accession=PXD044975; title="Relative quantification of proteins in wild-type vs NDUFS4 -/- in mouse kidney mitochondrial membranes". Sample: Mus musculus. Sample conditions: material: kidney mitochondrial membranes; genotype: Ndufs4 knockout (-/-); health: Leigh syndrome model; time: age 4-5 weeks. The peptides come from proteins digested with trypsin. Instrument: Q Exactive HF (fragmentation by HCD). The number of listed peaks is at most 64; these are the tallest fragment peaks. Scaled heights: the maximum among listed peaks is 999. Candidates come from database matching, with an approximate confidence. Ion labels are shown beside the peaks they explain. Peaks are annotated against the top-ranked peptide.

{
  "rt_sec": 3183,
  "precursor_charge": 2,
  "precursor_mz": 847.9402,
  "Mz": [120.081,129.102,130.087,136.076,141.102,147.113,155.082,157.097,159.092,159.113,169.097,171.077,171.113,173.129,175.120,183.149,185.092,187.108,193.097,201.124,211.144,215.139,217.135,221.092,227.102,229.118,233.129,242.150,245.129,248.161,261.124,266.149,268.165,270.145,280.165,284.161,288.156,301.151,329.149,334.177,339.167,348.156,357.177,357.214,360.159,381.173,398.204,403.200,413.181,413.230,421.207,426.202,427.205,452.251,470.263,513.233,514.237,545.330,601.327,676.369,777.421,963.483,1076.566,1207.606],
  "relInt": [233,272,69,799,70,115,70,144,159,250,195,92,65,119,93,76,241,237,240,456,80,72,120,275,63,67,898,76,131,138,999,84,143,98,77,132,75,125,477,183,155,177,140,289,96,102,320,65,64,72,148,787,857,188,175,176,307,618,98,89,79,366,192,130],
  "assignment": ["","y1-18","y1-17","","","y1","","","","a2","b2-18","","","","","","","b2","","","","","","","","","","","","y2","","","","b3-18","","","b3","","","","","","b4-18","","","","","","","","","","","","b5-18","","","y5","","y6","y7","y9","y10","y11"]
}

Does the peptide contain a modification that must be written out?
No, there is none to report.

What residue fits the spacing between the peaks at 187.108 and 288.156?
The separation is 101.048, consistent with threonine (T) at residue mass 101.048.

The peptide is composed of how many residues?
Length: 16 residues.

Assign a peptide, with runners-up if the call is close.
{"SVTSLMLGETMPSITK": "99%"}